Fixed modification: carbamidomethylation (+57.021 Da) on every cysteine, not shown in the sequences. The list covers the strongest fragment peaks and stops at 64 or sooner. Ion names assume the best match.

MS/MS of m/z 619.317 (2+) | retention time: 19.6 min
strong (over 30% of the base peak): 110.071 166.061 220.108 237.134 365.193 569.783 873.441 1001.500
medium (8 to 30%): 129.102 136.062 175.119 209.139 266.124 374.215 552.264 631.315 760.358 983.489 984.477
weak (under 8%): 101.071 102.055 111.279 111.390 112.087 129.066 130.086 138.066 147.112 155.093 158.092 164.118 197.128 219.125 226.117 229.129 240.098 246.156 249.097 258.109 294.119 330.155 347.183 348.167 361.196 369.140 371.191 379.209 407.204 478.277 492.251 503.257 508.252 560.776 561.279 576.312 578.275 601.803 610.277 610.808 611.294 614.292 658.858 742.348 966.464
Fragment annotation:
mz,ion
175.12,y1 +R
246.16,y2 +A
374.22,y3 +Q
503.26,y4 +E
631.32,y5 +Q
760.36,y6 +E
873.44,y7 +L
1001.50,y8 +Q
569.78,y9++ +H
237.13,b2 +VH
365.19,b3 +Q
478.28,b4 +L
158.09,y1-NH3
229.13,y2-NH3
614.29,y5-NH3
742.35,y6-H2O
983.49,y8-H2O
984.48,y8-NH3
492.25,y8-H2O++
560.78,y9-H2O++
219.13,b2-H2O
347.18,b3-H2O
348.17,b3-NH3
209.14,a2
610.81,p-NH3++
240.10,EQ-H2O internal
258.11,EQ internal
266.12,HQ internal
371.19,QLE internal
379.21,HQL internal
508.25,HQLE internal
101.07,immonium Q
102.06,immonium E
110.07,immonium H
112.09,immonium R-NH3
561.28,y9-H2O++ iso1
Sequence: VHQLEQEQAR
Est. probability: 0.99
Modified residues: none; Calculated monoisotopic mass: 1236.6211 Da; Cleavages seen: 9 of 9; Organism: Homo sapiens; Neutral mass: 1236.619 Da; Stretches of unproven order: none

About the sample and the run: Taxon: Homo sapiens. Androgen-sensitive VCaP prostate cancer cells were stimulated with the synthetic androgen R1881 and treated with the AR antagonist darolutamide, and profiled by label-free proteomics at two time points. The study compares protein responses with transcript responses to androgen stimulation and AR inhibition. Recorded for this sample: strain: VCaP; material: prostate cancer cell line. Digestion protease: trypsin. Instrument = Q Exactive Plus; fragmentation = HCD.